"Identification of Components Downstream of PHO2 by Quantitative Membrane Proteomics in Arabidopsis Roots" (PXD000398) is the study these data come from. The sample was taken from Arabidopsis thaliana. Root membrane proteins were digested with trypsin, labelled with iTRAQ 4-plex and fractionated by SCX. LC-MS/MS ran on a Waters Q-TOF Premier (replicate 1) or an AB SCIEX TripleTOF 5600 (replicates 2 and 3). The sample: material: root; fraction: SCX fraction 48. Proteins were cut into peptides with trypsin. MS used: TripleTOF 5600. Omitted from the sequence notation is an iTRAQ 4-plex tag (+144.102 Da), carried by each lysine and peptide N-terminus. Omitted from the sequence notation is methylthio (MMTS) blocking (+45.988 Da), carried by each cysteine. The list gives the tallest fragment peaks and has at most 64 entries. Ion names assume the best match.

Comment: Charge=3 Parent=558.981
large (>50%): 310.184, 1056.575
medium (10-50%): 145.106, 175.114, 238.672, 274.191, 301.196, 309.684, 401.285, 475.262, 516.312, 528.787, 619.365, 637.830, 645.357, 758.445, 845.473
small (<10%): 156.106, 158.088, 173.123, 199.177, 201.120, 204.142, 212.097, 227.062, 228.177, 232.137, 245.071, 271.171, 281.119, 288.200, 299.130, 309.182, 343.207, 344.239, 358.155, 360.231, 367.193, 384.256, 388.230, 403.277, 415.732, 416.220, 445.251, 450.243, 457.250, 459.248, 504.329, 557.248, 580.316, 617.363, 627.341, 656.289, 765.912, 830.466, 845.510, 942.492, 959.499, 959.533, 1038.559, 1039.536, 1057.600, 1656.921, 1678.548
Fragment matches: y2 288.200, y3 401.285, y4 516.312, y5 645.357, y6 758.445, y7 845.473, y8 959.499, y9 1056.575, y9^2 528.787, b2 504.329, b3 619.365, b3^2 310.184, b5 830.466, b5^2 415.732, b6^2 459.248, b8^2 580.316, b9^2 637.830, y2-NH3 271.171, y3-NH3 384.256, y5-H2O 627.341, y8-NH3 942.492, y9-H2O 1038.559, y9-NH3 1039.536, b6-H2O^2 450.243, internal KD 388.230, internal PNSLED 656.289
Likeliest peptide: SKDPNSLEDLLR
P(correct): 99%
PTMs: only the fixed ones | Molecular formula: C66[13C]6H123N19[15N]2O24 | Monoisotopic mass: 1673.9192 Da | Matched intensity: 61% | Bonds covered: 9 of 11 | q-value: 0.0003 | Order taken from the database: S1-K2, L11-R12